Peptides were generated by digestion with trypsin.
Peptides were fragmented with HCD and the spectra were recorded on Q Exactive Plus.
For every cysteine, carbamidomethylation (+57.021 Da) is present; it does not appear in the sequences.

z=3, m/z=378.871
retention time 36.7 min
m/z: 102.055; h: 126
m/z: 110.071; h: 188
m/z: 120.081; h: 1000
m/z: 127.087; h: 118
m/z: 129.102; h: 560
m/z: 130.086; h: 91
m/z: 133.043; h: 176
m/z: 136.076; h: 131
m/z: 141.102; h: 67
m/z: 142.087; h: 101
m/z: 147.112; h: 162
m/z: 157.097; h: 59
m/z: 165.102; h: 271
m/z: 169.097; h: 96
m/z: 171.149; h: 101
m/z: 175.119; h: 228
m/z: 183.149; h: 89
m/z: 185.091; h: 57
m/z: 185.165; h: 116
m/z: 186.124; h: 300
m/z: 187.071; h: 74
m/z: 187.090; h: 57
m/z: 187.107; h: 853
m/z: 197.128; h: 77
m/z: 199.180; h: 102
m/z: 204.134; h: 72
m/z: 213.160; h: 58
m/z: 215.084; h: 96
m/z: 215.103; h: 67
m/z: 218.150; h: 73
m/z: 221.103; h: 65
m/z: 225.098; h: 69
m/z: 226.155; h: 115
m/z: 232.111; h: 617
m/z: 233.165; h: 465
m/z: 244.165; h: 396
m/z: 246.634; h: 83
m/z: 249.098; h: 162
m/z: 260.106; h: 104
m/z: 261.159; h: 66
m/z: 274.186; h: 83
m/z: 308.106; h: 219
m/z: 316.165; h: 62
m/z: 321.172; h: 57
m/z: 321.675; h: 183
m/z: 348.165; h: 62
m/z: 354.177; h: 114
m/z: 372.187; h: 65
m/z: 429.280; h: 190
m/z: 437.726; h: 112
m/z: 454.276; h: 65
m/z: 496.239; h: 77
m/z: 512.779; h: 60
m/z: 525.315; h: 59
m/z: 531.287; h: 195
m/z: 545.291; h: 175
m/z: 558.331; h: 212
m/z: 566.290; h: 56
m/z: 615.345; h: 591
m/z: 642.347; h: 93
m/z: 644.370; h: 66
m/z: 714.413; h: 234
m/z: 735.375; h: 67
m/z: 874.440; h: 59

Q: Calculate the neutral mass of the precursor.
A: Mass (neutral) 1133.591 Da, computed as (m/z − 1.00728) × 3.

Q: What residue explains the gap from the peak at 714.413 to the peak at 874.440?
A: A residue mass of 160.031, that of cysteine (C) with carbamidomethylation, matches the observed gap of 160.027.

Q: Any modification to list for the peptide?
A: No modification to report.

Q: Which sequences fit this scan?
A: LFCVGEGKPK (99%)

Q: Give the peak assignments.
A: 102.055 = Imm-E | 120.081 = Imm-F | 129.102 = y1-H2O | 130.086 = y1-NH3 | 133.043 = Imm-C(cam) | 147.112 = y1 | 226.155 = y2-H2O | 233.165 = a2 | 244.165 = y2 | 261.159 = b2 | 372.187 = internal GEGK | 429.280 = y4 | 437.726 = y8++ | 615.345 = y6 | 714.413 = y7 | 874.440 = y8